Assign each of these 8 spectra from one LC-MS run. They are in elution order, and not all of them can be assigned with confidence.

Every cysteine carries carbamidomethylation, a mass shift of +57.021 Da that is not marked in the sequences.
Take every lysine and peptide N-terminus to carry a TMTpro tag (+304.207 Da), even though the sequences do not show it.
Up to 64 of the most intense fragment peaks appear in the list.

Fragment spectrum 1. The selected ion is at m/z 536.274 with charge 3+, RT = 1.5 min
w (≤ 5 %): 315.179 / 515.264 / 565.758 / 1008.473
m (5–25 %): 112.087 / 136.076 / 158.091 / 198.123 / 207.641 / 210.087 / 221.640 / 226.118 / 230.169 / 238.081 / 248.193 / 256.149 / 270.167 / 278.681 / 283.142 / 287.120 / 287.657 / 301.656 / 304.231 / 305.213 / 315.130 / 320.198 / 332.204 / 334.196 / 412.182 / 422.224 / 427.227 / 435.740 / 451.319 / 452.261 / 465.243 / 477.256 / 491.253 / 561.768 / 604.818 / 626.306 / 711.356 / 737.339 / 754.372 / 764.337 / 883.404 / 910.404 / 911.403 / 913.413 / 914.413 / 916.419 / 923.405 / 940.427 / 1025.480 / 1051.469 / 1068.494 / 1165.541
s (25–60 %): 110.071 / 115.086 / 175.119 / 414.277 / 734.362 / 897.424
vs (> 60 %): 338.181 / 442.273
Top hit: HPQGEQMYR[Deamidated]R - good, 90%
PTMs: citrullination on R9 | Order not shown by the fragments: M7-Y8
Identified fragments:
175.119  y1
332.204  y2
626.306  y4
754.372  y5
883.404  y6
940.427  y7
1068.494  y8
1165.541  y9
442.273  b1
221.640  b1^2+
270.167  b2^2+
334.196  b3^2+
427.227  b5^2+
491.253  b6^2+
158.091  y1-17
315.179  y2-17
477.256  y3-18
737.339  y5-17
923.405  y7-17
1051.469  y8-17
414.277  a1
198.123  int(PQ-28)
226.118  int(PQ)
283.142  int(PQG)
315.130  int(QGE)
412.182  int(PQGE)
110.071  imm H
112.087  imm R-17
136.076  imm Y
305.213  whole tag

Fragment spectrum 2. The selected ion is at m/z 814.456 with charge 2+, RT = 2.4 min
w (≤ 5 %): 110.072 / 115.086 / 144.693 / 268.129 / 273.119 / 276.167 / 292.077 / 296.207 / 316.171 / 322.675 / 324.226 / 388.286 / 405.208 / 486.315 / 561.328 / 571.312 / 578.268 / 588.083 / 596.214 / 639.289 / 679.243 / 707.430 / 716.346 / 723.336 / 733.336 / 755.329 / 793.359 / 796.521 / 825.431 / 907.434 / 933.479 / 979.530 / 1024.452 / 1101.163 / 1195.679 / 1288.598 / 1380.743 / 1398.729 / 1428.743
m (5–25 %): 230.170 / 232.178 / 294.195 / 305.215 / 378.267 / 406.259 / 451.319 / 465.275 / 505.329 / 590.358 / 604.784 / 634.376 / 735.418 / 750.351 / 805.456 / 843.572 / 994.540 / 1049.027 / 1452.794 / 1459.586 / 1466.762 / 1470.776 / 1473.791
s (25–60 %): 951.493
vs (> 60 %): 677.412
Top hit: TVETTDPEK - firm, 98%
PTMs: only the fixed ones | Order not shown by the fragments: T5-D6, P7-E8
Identified fragments:
451.319  y1
677.412  y3
994.540  y6
406.259  b1
505.329  b2
634.376  b3
735.418  b4
951.493  b6
933.479  b6-18
378.267  a1
805.456  prec-18^2+
305.215  whole tag

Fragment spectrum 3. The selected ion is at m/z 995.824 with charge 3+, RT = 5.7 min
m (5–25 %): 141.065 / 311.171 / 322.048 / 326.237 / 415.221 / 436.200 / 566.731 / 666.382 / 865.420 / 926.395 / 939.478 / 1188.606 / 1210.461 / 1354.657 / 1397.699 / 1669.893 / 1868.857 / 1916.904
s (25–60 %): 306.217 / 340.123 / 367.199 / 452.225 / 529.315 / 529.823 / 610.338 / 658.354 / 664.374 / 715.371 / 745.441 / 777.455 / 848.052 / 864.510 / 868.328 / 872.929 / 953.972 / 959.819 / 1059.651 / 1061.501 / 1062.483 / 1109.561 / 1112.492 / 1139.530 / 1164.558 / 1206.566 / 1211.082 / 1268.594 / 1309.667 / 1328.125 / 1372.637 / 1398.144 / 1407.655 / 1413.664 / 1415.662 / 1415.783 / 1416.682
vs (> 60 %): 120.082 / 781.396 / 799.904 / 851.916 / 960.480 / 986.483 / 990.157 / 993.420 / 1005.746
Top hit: ERPTPSLN[Deamidated]NNCTTSEDSLVLYNR - speculative, 20%; ERPTPSLNN[Deamidated]NCTTSEDSLVLYNR - speculative, 15%; ERPTPSLNNN[Deamidated]CTTSEDSLVLYNR - speculative, 10%
The doubt is over which residue is modified.
Identified fragments (top candidate):
452.225  y3
664.374  y5
777.455  y6
864.510  y7
1397.699  y12
1061.501  b16^2+
1211.082  b19^2+
990.157  prec-17^3+

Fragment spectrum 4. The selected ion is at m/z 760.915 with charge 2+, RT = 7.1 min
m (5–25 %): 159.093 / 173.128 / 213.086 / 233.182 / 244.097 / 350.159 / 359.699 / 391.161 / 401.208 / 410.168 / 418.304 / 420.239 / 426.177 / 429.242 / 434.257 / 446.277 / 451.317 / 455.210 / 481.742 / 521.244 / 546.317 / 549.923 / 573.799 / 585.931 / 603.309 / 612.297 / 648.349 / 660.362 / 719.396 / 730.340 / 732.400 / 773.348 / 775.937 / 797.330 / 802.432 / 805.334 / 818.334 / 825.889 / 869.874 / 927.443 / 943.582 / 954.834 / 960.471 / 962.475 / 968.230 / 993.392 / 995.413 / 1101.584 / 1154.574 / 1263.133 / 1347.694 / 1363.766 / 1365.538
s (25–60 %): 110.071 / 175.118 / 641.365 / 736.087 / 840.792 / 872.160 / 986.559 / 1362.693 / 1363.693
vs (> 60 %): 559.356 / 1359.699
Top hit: DN[Deamidated]LAQDLATVR - firm, 99%
PTMs: deamidation on N2 | Order not shown by the fragments: Q5-D6, A8-V10
Identified fragments:
175.118  y1
446.277  y4
559.356  y5
802.432  y7
986.559  y9
1101.584  y10
420.239  b1
648.349  b3
719.396  b4
962.475  b6
429.242  y4-17

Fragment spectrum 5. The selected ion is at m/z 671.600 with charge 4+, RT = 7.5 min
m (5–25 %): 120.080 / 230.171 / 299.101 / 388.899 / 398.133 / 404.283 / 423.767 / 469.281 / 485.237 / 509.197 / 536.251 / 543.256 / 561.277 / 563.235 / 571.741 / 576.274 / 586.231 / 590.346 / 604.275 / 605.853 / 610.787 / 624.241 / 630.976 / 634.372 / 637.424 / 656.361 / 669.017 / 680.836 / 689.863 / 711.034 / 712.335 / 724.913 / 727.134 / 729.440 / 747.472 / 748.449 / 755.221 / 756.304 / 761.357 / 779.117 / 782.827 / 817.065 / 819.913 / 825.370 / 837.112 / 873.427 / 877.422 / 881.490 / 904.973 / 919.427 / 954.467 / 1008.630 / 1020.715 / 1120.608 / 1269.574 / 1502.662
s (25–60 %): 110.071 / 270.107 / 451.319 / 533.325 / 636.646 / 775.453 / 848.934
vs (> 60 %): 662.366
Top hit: VEELPGDSGVEFTHDESVK picked at isotope +1 - firm, 99%
PTMs: only the fixed ones | Order not shown by the fragments: P5-G6, S8-H14, D15-E16, S17-V18
Identified fragments:
451.319  y1
637.424  y3
881.490  y5
819.913  y12^2+
877.422  y13^2+
954.467  y15^2+
636.646  y15^3+
404.283  b1
533.325  b2
662.366  b3
775.453  b4
748.449  y4-18
634.372  a3
270.107  int(PGD)
110.071  imm H
120.080  imm F

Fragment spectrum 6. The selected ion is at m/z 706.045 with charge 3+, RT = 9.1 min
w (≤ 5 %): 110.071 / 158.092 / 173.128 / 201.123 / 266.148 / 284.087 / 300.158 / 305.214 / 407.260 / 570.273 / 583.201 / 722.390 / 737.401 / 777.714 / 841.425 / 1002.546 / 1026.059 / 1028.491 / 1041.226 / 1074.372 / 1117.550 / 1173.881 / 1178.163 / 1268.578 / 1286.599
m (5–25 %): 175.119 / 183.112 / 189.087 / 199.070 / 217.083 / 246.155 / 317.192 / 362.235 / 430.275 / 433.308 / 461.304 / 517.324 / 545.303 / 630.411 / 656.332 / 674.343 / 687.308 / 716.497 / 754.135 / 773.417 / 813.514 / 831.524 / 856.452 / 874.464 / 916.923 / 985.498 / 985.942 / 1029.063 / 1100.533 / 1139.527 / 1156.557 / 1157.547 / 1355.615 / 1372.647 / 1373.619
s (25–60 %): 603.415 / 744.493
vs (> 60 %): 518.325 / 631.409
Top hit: GVGIISEGNE[Dehydrated]TVEDIAAR - tentative, 40%; GVGIISEGNET[Dehydrated]VEDIAAR - speculative, 30%; GVGIISE[Dehydrated]GNETVEDIAAR - speculative, 10%; GVGIIS[Dehydrated]EGNETVEDIAAR - speculative, 5%
The doubt is over which residue is modified.
Identified fragments (top candidate):
175.119  y1
246.155  y2
317.192  y3
430.275  y4
545.303  y5
674.343  y6
773.417  y7
874.464  y8
985.498  y9
1156.557  y11
362.235  b1
461.304  b2
518.325  b3
631.409  b4
744.493  b5
831.524  b6
158.092  y1-17
656.332  y6-18
856.452  y8-18
1139.527  y11-17
570.273  y11-17^2+
1268.578  y12-17
1355.615  y13-17
813.514  b6-18
433.308  a2
603.415  a4
716.497  a5
173.128  int(IS-28)
183.112  int(IS-18)
189.087  int(SE-28)
199.070  int(SE-18)
201.123  int(IS)
217.083  int(SE)
305.214  whole tag

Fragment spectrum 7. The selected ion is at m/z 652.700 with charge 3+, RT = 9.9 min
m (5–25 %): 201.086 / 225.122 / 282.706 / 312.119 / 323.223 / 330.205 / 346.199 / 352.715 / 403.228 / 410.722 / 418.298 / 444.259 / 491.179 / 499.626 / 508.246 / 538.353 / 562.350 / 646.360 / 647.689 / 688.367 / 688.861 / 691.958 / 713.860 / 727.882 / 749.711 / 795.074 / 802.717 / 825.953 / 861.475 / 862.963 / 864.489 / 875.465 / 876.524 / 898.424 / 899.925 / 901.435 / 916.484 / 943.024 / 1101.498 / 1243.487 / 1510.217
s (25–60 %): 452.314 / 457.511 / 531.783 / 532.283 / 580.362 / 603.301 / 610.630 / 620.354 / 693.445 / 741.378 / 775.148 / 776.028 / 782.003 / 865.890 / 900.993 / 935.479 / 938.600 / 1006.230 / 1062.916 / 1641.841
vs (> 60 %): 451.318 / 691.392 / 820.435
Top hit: ISDAELEAELEK picked at isotope +1 - firm, 99%
PTMs: only the fixed ones | Order not shown by the fragments: S2-D3, L6-E9
Identified fragments:
451.318  y1
580.362  y2
693.445  y3
418.298  b1
620.354  b3
691.392  b4
820.435  b5
562.350  y2-18
646.360  prec-18^3+

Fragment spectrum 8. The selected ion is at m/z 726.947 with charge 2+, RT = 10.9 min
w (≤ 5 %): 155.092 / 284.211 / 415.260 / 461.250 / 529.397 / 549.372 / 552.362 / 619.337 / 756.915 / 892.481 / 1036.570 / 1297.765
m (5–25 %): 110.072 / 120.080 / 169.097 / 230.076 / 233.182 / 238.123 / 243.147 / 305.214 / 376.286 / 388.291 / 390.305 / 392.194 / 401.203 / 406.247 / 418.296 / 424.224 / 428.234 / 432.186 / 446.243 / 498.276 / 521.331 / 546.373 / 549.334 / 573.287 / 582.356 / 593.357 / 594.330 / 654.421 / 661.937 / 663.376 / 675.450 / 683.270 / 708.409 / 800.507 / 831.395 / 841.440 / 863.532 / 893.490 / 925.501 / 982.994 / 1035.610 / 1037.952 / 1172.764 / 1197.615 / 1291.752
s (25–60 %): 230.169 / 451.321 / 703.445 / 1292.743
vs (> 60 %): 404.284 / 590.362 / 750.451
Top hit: VWLPAMK - firm, 98%
PTMs: only the fixed ones | Order not shown by the fragments: none
Identified fragments:
451.321  y1
582.356  y2
750.451  y4
863.532  y5
404.284  b1
590.362  b2
703.445  b3
800.507  b4
376.286  a1
675.450  a3
169.097  int(PA)
305.214  whole tag

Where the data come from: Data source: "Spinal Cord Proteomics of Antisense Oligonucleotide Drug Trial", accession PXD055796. Sample organism: Homo sapiens. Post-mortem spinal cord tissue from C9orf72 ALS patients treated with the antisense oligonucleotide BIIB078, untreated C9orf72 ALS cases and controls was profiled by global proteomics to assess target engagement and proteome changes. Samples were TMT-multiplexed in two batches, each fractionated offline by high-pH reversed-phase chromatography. Recorded for this sample: run type: fraction series; material: spinal cord tissue; extract: high-pH reversed-phase peptide fraction; fraction: 49. Cleaved with trypsin. Fragmentation: HCD; instrument: Orbitrap Astral.